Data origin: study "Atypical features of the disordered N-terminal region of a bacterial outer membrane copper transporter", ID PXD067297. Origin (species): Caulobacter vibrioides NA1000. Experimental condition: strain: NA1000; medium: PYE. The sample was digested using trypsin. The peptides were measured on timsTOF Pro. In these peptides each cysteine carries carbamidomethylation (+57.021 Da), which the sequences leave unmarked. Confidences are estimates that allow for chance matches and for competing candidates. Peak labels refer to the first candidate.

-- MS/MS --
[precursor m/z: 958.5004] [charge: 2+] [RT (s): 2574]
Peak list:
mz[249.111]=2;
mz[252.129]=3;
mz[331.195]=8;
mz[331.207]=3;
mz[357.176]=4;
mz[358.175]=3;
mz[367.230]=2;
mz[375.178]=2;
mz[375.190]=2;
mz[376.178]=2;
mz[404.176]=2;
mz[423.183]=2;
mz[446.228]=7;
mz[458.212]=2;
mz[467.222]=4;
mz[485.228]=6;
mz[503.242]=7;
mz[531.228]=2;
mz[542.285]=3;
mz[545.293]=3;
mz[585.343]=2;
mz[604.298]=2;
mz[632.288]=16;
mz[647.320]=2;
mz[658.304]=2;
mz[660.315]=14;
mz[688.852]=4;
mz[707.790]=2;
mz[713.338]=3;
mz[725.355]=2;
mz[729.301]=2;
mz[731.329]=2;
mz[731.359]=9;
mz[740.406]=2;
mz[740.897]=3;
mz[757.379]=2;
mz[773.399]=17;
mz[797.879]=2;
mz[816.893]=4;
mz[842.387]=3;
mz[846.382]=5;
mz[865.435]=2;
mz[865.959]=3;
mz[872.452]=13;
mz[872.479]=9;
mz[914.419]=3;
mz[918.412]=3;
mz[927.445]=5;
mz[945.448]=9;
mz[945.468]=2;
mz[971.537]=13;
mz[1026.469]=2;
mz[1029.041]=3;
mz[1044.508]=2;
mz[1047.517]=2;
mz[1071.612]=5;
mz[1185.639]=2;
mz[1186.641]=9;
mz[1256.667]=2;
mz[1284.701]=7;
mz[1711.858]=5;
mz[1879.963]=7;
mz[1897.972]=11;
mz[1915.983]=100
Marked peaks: 331.195 (y3 +PSK), 446.228 (y4 +D), 545.293 (y5 +V), 660.315 (y6 +D), 773.399 (y7 +L), 872.479 (y8 +V), 971.537 (y9 +V), 1185.639 (y11 +DV), 1284.701 (y12 +V), 865.435 (y16²⁺), 375.190 (b4), 503.242 (b5 +Q), 632.288 (b6 +E), 731.359 (b7 +V), 846.382 (b8 +D), 945.448 (b9 +V), 1044.508 (b10 +V), 1256.667 (b12 +VL), 1711.858 (y16-H2O), 357.176 (b4-H2O), 485.228 (b5-H2O), 713.338 (b7-H2O), 927.445 (b9-H2O), 1915.983 (parent), 404.176 (internal STSQ)
Best candidate: VSTSQEVDVVVLDVDPSK (firm)
Mods: none
Molecular formula: C82H138N20O32
Calculated mass: 1914.9786 Da
Precursor error: +4.0 ppm
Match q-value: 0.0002
From protein: 30S ribosomal protein S1 (CCNA_03702, A0A0H3CCW5)
Taxon: Caulobacter vibrioides
Observed mass: 1914.986 Da
Order taken from the database: V1-S2, T3-S4, P16-K18